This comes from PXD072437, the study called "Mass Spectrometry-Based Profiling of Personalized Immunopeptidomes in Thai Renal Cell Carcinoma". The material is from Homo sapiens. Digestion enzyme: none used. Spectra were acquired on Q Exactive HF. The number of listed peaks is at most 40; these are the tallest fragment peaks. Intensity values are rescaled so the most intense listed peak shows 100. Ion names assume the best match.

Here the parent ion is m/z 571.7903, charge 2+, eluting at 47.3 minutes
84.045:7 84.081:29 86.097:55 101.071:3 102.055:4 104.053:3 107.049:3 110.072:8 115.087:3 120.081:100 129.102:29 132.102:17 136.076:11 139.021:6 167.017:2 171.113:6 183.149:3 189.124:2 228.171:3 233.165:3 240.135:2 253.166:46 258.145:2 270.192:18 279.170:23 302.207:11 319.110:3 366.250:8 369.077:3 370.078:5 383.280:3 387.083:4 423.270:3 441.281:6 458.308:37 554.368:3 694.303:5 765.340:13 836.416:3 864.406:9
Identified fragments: y1 = 132.102 | y2 = 279.170 | b2 = 258.145 | b6 = 694.303 | b7 = 765.340 | b8 = 864.406 | b2-H2O = 240.135 | a8 = 836.416 | AV internal = 171.113 | immonium E-H2O = 84.045 | immonium K-NH3 = 84.081 | immonium L/I = 86.097 | immonium E = 102.055 | immonium F = 120.081
Sequence: KESSFDAVFL (prob. 0.99)
Modifications: none; Theoretical neutral mass: 1141.5655 Da; Share of listed intensity explained: 55%; Bonds covered: 5 of 9; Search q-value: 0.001; Observed mass: 1141.566 Da